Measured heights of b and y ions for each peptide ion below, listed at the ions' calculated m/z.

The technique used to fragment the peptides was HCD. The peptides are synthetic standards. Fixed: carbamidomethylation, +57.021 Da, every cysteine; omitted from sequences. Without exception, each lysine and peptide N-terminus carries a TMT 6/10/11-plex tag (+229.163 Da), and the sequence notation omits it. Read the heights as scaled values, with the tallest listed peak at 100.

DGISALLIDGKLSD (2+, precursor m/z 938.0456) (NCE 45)
MZ 345.20 INT 84 <b1>
MZ 402.22 INT 100 <b2>
MZ 515.30 INT 60 <b3>
MZ 602.33 INT 87 <b4>
MZ 673.37 INT 90 <b5>
MZ 691.42 INT 6 <y4>
MZ 748.44 INT 36 <y5>
MZ 786.46 INT 61 <b6>
MZ 863.47 INT 9 <y6>
MZ 871.53 INT 5 <b13 2+>
MZ 899.54 INT 25 <b7>
MZ 976.55 INT 5 <y7>
MZ 1012.62 INT 4 <b8>
MZ 1089.64 INT 3 <y8>
MZ 1127.65 INT 8 <b9>
MZ 1202.72 INT 3 <y9>

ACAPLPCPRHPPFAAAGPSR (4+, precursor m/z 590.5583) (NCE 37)
MZ 175.12 INT 20 <y1>
MZ 180.11 INT 3 <y3 2+>
MZ 208.62 INT 1 <y4 2+>
MZ 262.15 INT 2 <y2>
MZ 301.21 INT 5 <b1>
MZ 359.20 INT 9 <y3>
MZ 416.23 INT 26 <y4>
MZ 437.23 INT 9 <y9 2+>
MZ 461.24 INT 28 <b2>
MZ 463.91 INT 2 <b10 3+>
MZ 485.76 INT 32 <y10 2+>
MZ 487.26 INT 35 <y5>
MZ 496.26 INT 2 <b11 3+>
MZ 532.28 INT 100 <b3>
MZ 558.30 INT 33 <y6>
MZ 577.64 INT 6 <y16 3+>
MZ 601.31 INT 6 <b14 3+>
MZ 626.83 INT 48 <b9 2+>
MZ 629.33 INT 45 <b4>
MZ 680.87 INT 15 <y13 2+>
MZ 695.36 INT 70 <b10 2+>
MZ 742.41 INT 28 <b5>
MZ 743.88 INT 3 <b11 2+>
MZ 760.88 INT 5 <y14 2+>
MZ 776.40 INT 16 <y8>
MZ 809.41 INT 48 <y15 2+>
MZ 865.94 INT 5 <b13 2+>
MZ 873.46 INT 16 <y9>
MZ 914.48 INT 2 <y17 2+>
MZ 970.51 INT 7 <y10>
MZ 972.50 INT 2 <b16 2+>
MZ 999.50 INT 3 <b7>

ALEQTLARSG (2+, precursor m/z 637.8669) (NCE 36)
MZ 163.07 INT 20 <y2>
MZ 301.21 INT 89 <b1>
MZ 319.17 INT 14 <y3>
MZ 390.21 INT 16 <y4>
MZ 414.29 INT 52 <b2>
MZ 503.29 INT 18 <y5>
MZ 543.33 INT 76 <b3>
MZ 556.83 INT 100 <b8 2+>
MZ 600.35 INT 33 <b9 2+>
MZ 604.34 INT 11 <y6>
MZ 671.39 INT 61 <b4>
MZ 732.40 INT 68 <y7>
MZ 772.44 INT 100 <b5>
MZ 861.44 INT 51 <y8>
MZ 885.52 INT 40 <b6>
MZ 956.56 INT 34 <b7>
MZ 974.53 INT 60 <y9>

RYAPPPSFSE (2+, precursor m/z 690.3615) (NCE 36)
MZ 148.06 INT 13 <y1>
MZ 235.09 INT 24 <y2>
MZ 382.16 INT 4 <y3>
MZ 386.27 INT 13 <b1>
MZ 407.74 INT 100 <b5 2+>
MZ 456.27 INT 27 <b6 2+>
MZ 499.78 INT 46 <b7 2+>
MZ 549.33 INT 10 <b2>
MZ 566.25 INT 8 <y5>
MZ 573.32 INT 13 <b8 2+>
MZ 616.83 INT 15 <b9 2+>
MZ 620.37 INT 31 <b3>
MZ 663.30 INT 36 <y6>
MZ 717.42 INT 11 <b4>
MZ 760.35 INT 19 <y7>
MZ 814.48 INT 6 <b5>
MZ 998.56 INT 27 <b7>
MZ 1145.63 INT 6 <b8>

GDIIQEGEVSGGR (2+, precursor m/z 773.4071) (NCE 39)
MZ 175.12 INT 19 <y1>
MZ 232.14 INT 3 <y2>
MZ 287.19 INT 9 <b1>
MZ 289.16 INT 7 <y3>
MZ 376.19 INT 11 <y4>
MZ 402.22 INT 100 <b2>
MZ 475.26 INT 24 <y5>
MZ 515.30 INT 44 <b3>
MZ 604.30 INT 2 <y6>
MZ 628.39 INT 31 <b4>
MZ 661.33 INT 27 <y7>
MZ 756.45 INT 19 <b5>
MZ 790.37 INT 7 <y8>
MZ 885.49 INT 9 <b6>
MZ 918.43 INT 9 <y9>
MZ 942.51 INT 6 <b7>
MZ 1031.51 INT 9 <y10>
MZ 1071.55 INT 13 <b8>
MZ 1144.60 INT 14 <y11>
MZ 1170.62 INT 2 <b9>
MZ 1259.62 INT 2 <y12>
MZ 1371.70 INT 2 <b12>

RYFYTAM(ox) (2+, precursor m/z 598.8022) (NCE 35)
MZ 166.05 INT 79 <y1>
MZ 237.09 INT 35 <y2>
MZ 386.27 INT 13 <b1>
MZ 430.24 INT 28 <b4 2+>
MZ 480.76 INT 100 <b5 2+>
MZ 516.28 INT 59 <b6 2+>
MZ 696.40 INT 9 <b3>
MZ 859.47 INT 15 <b4>
MZ 960.51 INT 19 <b5>
MZ 1031.55 INT 10 <b6>

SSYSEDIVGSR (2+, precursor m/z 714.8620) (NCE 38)
MZ 175.12 INT 32 <y1>
MZ 262.15 INT 4 <y2>
MZ 317.20 INT 17 <b1>
MZ 319.17 INT 11 <y3>
MZ 404.23 INT 13 <b2>
MZ 418.24 INT 9 <y4>
MZ 531.32 INT 89 <y5>
MZ 567.30 INT 15 <b3>
MZ 646.35 INT 15 <y6>
MZ 654.33 INT 11 <b4>
MZ 775.39 INT 4 <y7>
MZ 783.37 INT 15 <b5>
MZ 862.43 INT 9 <y8>
MZ 898.40 INT 100 <b6>
MZ 1011.48 INT 21 <b7>
MZ 1025.49 INT 6 <y9>
MZ 1110.55 INT 9 <b8>
MZ 1112.52 INT 11 <y10>

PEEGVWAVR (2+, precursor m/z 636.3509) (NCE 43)
MZ 175.12 INT 100 <y1>
MZ 274.19 INT 10 <y2>
MZ 345.22 INT 11 <y3>
MZ 456.27 INT 18 <b2>
MZ 531.30 INT 8 <y4>
MZ 585.31 INT 15 <b3>
MZ 630.37 INT 2 <y5>
MZ 642.33 INT 46 <b4>
MZ 687.39 INT 25 <y6>
MZ 741.40 INT 52 <b5>
MZ 816.44 INT 12 <y7>
MZ 927.48 INT 14 <b6>
MZ 945.48 INT 4 <y8>
MZ 998.51 INT 8 <b7>